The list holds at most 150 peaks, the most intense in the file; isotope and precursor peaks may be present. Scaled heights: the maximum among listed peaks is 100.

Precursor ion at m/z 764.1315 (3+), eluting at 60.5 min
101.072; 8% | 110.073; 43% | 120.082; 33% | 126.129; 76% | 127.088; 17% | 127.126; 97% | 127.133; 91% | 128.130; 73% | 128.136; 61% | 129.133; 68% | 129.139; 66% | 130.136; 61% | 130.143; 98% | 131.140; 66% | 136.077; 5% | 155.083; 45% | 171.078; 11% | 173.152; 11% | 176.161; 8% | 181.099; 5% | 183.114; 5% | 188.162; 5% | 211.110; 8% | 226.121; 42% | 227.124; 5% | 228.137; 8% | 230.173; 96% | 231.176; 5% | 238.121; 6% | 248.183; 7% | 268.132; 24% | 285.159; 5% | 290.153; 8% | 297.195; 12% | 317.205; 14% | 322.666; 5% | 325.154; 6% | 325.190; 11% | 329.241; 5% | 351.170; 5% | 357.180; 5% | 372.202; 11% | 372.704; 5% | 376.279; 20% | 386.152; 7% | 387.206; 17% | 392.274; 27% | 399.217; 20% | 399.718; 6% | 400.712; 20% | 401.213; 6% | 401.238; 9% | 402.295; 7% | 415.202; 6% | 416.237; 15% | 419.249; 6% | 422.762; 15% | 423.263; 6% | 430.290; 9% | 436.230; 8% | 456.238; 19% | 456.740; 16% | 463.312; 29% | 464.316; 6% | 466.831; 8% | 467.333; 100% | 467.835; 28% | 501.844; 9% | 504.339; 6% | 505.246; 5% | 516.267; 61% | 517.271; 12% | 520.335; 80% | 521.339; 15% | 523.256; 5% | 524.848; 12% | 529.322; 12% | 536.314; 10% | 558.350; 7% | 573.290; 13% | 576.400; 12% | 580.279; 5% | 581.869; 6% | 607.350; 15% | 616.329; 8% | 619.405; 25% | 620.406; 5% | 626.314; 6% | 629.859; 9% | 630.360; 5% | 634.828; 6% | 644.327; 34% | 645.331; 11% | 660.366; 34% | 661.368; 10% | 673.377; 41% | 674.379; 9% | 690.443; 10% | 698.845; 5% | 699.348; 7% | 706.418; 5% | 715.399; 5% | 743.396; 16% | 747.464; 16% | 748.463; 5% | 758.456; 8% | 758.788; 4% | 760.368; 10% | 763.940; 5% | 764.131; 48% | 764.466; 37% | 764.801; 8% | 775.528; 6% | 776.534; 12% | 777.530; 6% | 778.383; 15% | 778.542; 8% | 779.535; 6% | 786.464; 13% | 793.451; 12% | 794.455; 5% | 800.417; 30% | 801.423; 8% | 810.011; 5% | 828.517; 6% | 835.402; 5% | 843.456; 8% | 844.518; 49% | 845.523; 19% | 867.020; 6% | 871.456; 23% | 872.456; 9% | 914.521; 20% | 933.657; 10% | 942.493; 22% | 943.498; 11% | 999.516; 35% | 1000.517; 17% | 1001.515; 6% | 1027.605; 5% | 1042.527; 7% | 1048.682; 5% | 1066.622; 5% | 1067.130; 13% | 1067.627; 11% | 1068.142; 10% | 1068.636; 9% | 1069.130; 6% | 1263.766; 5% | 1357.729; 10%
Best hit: (+229.16)-SLQDLQLTNN(+0.98)K(+229.16)ISK(+229.16)
Confidence: 99%
Could also be: none found
Formula: C92[13C]12H179N22[15N]3O31
Precursor mass error: +9.3 ppm
Explained intensity: 48%
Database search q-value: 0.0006
Fragment ions: 376.28 is y1 +K(+229.16), 463.31 is y2 +S, 576.40 is y3 +I, 933.66 is y4 +K(+229.16), 467.33 is y4++, 1048.68 is y5 +N(+0.98), 524.85 is y5++, 581.87 is y6++ +N, 867.02 is y11++, 317.21 is b1 +(+229.16)-S, 430.29 is b2 +L, 558.35 is b3 +Q, 673.38 is b4 +D, 786.46 is b5 +L, 914.52 is b6 +Q, 1027.61 is b7 +L, 1357.73 is b10 +TNN(+0.98), 402.30 is a2, 758.46 is parent-NH3+++, 764.13 is parent+++, 357.18 is LQD internal, 101.07 is imm Q, 230.17 is intact tag, 126.13 is reporter, 127.13 is reporter, 127.13 is reporter, 128.13 is reporter, 128.14 is reporter, 129.13 is reporter, 129.14 is reporter, 130.14 is reporter, 130.14 is reporter, 131.14 is reporter, 231.18 is intact tag isotope, 464.32 is y2 isotope, 467.84 is y4++ isotope, 674.38 is b4 isotope, 758.79 is parent-NH3+++ isotope, 764.47 is parent+++ isotope, 764.80 is parent+++ 2nd isotope

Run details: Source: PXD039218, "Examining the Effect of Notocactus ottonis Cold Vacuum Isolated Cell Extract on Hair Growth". The sample: organism: Mus musculus; material: skin; treatment: vehicle (propylene glycol, ethanol, water); time: 1 week; fraction: 4. The enzyme used for digestion was trypsin. Spectra were acquired by HCD fragmentation; the instrument was Q Exactive.